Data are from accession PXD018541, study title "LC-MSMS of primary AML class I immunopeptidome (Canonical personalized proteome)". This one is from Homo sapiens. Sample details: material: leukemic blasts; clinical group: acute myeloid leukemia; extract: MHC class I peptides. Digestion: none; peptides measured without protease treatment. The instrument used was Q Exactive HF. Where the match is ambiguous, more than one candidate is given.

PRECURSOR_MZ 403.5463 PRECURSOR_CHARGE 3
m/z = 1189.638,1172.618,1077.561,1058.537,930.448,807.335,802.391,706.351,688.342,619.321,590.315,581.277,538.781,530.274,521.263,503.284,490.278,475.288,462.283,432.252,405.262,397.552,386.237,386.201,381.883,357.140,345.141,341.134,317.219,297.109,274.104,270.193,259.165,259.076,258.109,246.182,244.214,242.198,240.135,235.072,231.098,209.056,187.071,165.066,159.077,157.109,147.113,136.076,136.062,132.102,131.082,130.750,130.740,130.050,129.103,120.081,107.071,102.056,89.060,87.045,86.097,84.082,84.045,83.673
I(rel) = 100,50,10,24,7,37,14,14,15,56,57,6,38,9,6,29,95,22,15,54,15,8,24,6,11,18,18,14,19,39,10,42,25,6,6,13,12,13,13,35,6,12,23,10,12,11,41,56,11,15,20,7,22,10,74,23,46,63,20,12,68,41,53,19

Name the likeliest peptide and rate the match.
RIYGESADAVK (almost certain)

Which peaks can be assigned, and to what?
490.278: b(4) | 129.103: y(1)-H2O | 86.097: immonium L/I | 102.056: immonium E | 590.315: y(6) | 136.076: immonium Y | 619.321: b(5) | 84.045: immonium E-H2O | 270.193: b(2) | 147.113: y(1) | 84.082: immonium K-NH3 | 503.284: y(5) | 317.219: y(3) | 345.141: internal GESA | 405.262: a(3) | 688.342: b(6)-H2O | 462.283: a(4) | 706.351: b(6) | 246.182: y(2) | 242.198: a(2) | 274.104: internal GES | 258.109: internal ADA

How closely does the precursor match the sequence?
The computed m/z is 403.5472; the error is therefore -2.2 ppm.